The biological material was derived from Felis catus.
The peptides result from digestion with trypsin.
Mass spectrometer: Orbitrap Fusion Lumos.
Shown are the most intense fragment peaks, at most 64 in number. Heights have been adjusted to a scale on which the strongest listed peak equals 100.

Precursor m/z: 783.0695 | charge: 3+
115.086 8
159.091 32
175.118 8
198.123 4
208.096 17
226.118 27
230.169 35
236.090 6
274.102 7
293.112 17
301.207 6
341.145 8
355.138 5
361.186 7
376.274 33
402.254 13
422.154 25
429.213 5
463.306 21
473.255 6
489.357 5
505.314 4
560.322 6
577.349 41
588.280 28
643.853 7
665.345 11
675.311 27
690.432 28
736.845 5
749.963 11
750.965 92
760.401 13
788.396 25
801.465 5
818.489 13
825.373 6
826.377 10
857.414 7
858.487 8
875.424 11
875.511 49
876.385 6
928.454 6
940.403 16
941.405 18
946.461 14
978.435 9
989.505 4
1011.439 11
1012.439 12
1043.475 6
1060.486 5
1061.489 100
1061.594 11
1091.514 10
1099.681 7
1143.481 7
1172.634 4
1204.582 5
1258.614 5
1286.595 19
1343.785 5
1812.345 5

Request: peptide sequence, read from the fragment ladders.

Given a precursor m/z of 783.0695 and a charge of 3+, the neutral mass equals 2346.187 Da.

y ladder (C-terminus first), start = water + proton (19.018):
y1 376.274: +357.256 = K(+229.16)
y2 463.306: +87.032 = S
y3 577.349: +114.043 = N
y4 690.432: +113.083 = L/I
y5 818.489: +128.057 = Q
y6 875.511: +57.022 = G
y7 1061.594: +186.083 = W
End of the y ladder to MH+: 1285.60 = unidentified residues

For the b series, read from the N-terminus and start from a proton (1.007):
b? 473.255: +472.248 = perhaps D + Q, or E + N, or G + W, after taking off the terminal +229.16 (order unknown)
b? 588.280: +115.025 = D
b? 675.311: +87.031 = S
b? 788.396: +113.085 = L/I
b? 875.424: +87.028 = S
b? 946.461: +71.037 = A
b? 1061.489: +115.028 = D
b? 1286.595: +225.106 = perhaps P + Q (order unknown)

What the steps support is [472.248 Da]DSLSAD[225.106 Da]WGQLNSK[TMT6plex]; they leave the rest open. Any L could be I.

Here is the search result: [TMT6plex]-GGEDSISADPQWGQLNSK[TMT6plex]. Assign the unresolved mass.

[TMT6plex]-GGE weighs 472.248, for the gap of 472.248.
PQ weighs 225.111, for the gap of 225.106.
Total: 2346.186 Da calculated, 2346.187 Da from the precursor.

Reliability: secure
Annotation: 1061.489 (b9); 875.511 (y6); 577.349 (y3); 230.169 (whole tag); 376.274 (y1); 159.091 (immonium W); 690.432 (y4); 588.280 (b4); 226.118 (internal PQ); 675.311 (b5); 788.396 (b6); 463.306 (y2); 1286.595 (b11); 946.461 (b8); 760.401 (a6); 818.489 (y5); 1061.594 (y7); 875.424 (b7); 858.487 (y6-NH3); 341.145 (internal DPQ); 274.102 (internal SAD); 857.414 (b7-H2O); 643.853 (y9++); 1043.475 (b9-H2O); 928.454 (b8-H2O); 473.255 (b3); 560.322 (y3-NH3); 1258.614 (a11); 801.465 (y5-NH3); 198.123 (internal PQ-CO)